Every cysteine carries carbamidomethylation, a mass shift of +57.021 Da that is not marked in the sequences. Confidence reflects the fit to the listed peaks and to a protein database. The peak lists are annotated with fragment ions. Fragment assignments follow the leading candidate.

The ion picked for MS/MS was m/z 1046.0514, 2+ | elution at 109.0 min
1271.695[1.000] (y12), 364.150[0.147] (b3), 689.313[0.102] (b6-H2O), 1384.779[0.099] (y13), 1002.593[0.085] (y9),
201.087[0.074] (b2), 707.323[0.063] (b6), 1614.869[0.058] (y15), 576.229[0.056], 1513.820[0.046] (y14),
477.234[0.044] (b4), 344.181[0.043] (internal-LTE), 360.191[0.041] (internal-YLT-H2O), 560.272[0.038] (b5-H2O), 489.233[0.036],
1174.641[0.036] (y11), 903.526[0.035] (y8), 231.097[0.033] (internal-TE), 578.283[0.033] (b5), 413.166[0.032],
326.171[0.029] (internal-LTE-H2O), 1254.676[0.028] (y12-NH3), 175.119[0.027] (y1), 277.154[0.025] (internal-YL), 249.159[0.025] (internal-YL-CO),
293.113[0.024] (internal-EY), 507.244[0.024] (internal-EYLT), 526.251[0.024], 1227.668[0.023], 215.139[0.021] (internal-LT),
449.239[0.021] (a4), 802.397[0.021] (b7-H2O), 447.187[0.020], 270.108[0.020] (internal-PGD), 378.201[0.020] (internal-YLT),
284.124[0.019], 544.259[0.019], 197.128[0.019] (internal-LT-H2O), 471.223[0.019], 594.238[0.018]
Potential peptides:
#1 AEYLTEIPGDVTTTQALIR (prob. 99%)
PTMs: none
Theoretical neutral mass: 2090.0895 Da
Share of listed intensity explained: 90%
Bond coverage: 10 of 18
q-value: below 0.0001
Protein match: Lon protease (lon, Q5LQ83)
Residues: 112-130
Species: Ruegeria pomeroyi
Measured neutral mass: 2090.088 Da

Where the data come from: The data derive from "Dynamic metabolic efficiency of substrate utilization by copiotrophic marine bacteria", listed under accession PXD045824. Species listed for the study: Alteromonas macleodii and Ruegeria pomeroyi DSS-3. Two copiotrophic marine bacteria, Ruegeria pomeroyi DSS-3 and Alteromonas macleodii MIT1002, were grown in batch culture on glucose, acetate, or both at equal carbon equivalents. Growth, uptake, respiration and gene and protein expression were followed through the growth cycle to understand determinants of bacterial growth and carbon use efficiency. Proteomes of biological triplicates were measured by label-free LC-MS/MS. Recorded for this sample: strain: DSS-3; material: cells; medium: glucose + acetate. The peptides result from digestion with trypsin. These spectra were measured on Orbitrap Fusion.